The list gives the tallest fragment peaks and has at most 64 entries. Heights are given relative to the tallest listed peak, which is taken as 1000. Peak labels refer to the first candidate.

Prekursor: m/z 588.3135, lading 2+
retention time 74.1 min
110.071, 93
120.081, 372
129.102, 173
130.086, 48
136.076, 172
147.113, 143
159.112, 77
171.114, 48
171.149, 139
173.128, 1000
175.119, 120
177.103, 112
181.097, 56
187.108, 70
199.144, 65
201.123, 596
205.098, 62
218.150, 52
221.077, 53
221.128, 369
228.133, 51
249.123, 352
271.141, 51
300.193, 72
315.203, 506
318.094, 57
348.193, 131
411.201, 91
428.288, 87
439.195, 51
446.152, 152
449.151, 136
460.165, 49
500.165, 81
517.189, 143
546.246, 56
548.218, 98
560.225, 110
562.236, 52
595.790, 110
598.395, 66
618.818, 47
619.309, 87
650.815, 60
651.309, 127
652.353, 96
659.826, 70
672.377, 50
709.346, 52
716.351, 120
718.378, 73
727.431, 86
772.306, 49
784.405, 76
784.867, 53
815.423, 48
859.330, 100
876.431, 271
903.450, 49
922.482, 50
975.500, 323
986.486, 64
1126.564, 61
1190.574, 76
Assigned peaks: y1 +K at 147.113, y2 +A at 218.150, y3 +P at 315.203, y4 +I at 428.288, y6 +AV at 598.395, y7 +E at 727.431, y8 +C[Methylthio] at 876.431, y9 +V at 975.500, b2 +TV at 201.123, b3 +V at 300.193, y1-H2O at 129.102, y1-NH3 at 130.086, b5-H2O at 560.225, a2 at 173.128, internal-VC[Methylthio]EA at 449.151
Best candidate: TVVC[Methylthio]EAVIPAK
How sure: 0.99
Also possible: none
PTMs: methylthio (MMTS) blocking on C4
Formula: C51H90N12O15S2
Monoisotopic mass: 1174.6090 Da
Precursor error: +2.9 ppm
Explained intensity: 44%
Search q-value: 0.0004
Protein: 3-hydroxy-3-methylglutaryl-coenzyme A reductase (Hmgcr, P51639)
Taxon: Rattus norvegicus
Measured neutral mass: 1174.612 Da
Order taken from the database: T1-V2, A6-V7

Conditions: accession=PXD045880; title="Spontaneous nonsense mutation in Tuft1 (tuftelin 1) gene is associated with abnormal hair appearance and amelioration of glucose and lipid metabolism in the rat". Sampled organism(s): Rattus norvegicus. Sample details: strain: BXH6 recombinant inbred; material: liver; genotype: Tuft1 nonsense mutant. Proteins were cut into peptides with trypsin. Fragment spectra were generated by HCD and measured on Orbitrap Exploris 480.